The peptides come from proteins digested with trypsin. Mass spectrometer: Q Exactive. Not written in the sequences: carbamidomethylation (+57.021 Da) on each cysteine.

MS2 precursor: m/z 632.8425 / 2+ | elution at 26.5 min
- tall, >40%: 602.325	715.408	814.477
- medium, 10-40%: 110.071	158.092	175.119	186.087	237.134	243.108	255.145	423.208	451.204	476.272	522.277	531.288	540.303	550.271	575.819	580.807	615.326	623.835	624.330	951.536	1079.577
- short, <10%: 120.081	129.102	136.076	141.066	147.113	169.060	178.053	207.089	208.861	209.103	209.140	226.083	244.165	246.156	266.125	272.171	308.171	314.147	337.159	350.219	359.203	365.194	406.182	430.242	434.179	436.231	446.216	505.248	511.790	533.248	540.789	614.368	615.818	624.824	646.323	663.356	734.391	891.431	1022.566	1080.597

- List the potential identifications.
  NAGAHVIATASPR
Match confidence: firm
Also possible: none in contention

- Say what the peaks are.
  immonium H	110.071
a2	158.092
b2-NH3	169.060
y1	175.119
b2	186.087
int AH	209.103
int HV-CO	209.140
b3-NH3	226.083
int HV	237.134
b3	243.108
y2-NH3	255.145
int GAH	266.125
y2	272.171
int AHV	308.171
b4	314.147
int AGAH	337.159
int HVI	350.219
y3	359.203
int GAHV	365.194
a5	423.208
y4	430.242
b5-NH3	434.179
b5	451.204
y9^2	476.272
y10^2	511.790
a6	522.277
y5	531.288
b6-NH3	533.248
y11^2	540.303
b6	550.271
y12^2	575.819
y6	602.325
prec-H2O^2	623.835
prec-NH3^2	624.330
b7-NH3	646.323
b7	663.356
y7	715.408
b8	734.391
y8	814.477
y9	951.536
y10	1022.566

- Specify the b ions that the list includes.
  b2, b3, b4, b5, b6, b7 and b8.

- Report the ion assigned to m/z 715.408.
  m/z 715.408 = y7; the last 7 residues (IATASPR), charge 1+.

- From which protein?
  NADPH:quinone reductase and related Zn-dependent oxidoreductase (RAM_18880, A0A9R0NX58), residues 164 to 176 (not unique: other genes encoding it, 1).